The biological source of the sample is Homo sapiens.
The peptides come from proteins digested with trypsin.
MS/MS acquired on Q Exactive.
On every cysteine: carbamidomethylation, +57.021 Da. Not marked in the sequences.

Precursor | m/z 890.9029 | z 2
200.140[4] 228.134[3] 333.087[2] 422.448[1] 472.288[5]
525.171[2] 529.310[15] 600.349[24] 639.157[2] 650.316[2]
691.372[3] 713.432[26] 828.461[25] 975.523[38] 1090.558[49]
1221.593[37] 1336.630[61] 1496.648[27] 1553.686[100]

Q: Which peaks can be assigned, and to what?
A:
m/z 472.288: y4
m/z 529.310: y5
m/z 600.349: y6
m/z 713.432: y7
m/z 828.461: y8
m/z 975.523: y9
m/z 1090.558: y10
m/z 1221.593: y11
m/z 1336.630: y12
m/z 1496.648: y13
m/z 1553.686: y14
m/z 228.134: b2
m/z 200.140: a2
m/z 333.087: GCD internal

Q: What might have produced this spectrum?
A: NLGCDMDFDIAGPSIR
Reliability: 0.99

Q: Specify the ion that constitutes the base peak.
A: What appears at m/z 1553.686 is y14, namely the last 14 residues (GCDMDFDIAGPSIR), charge 1+.

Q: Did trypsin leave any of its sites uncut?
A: None were missed.

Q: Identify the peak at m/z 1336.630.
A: m/z: 1336.630 | Ion: y12 | Description: the last 12 residues (DMDFDIAGPSIR), charge 1+

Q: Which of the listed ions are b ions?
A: b2.